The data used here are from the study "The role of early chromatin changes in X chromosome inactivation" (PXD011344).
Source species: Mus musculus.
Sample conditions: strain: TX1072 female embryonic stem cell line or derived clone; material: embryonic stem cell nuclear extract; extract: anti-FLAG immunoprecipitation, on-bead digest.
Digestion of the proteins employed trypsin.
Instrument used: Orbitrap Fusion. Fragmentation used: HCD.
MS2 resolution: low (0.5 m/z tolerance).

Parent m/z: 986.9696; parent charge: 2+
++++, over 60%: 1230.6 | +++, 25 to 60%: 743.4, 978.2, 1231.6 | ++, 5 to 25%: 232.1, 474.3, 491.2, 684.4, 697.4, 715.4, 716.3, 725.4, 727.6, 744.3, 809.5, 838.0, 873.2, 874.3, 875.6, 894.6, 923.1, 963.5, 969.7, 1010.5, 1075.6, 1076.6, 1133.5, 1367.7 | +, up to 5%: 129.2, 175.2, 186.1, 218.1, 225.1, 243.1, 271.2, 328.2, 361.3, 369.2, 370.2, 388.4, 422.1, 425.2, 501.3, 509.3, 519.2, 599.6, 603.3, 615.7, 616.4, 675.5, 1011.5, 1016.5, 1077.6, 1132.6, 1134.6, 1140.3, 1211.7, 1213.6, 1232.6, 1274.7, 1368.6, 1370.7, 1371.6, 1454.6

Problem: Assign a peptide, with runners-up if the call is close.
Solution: GAGLGYSHPGLGSSEEIEGR (confidence 99%)

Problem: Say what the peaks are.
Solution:
y12+	1230.6
parent-H2O++	978.2
b8+	743.4
y12+ 13C	1231.6
y18++	923.1
a8+ or y6-NH3+	715.4
y16++	838.0
y9+	963.5
b8-H2O+	725.4
y13++	684.4
b11+	1010.5
y2+	232.1
b8+ 13C	744.3
y13+	1367.7
y11+	1133.5
y15++	809.5
y17++	894.6
y10+	1076.6
y4+	474.3
a6+	491.2
y5+	603.3
y1+	175.2
a4+	271.2
b2+	129.2
y3+	361.3
y10+ 13C	1077.6
b11+ 13C	1011.5
a5+	328.2
y13+ 13C	1368.6
b6+	519.2
y11+ 13C	1134.6
y14+	1454.6
b6-H2O+	501.3
b3+	186.1
b15+ 13C	1371.6
b15+	1370.7

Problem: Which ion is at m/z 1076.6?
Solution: m/z 1076.6 is due to y10+, that is, the last 10 residues (LGSSEEIEGR), charge 1+.

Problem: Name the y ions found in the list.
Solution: y1, y2, y3, y4, y5, y9, y10, y11, y12, y13, y14, y15, y16, y17 and y18.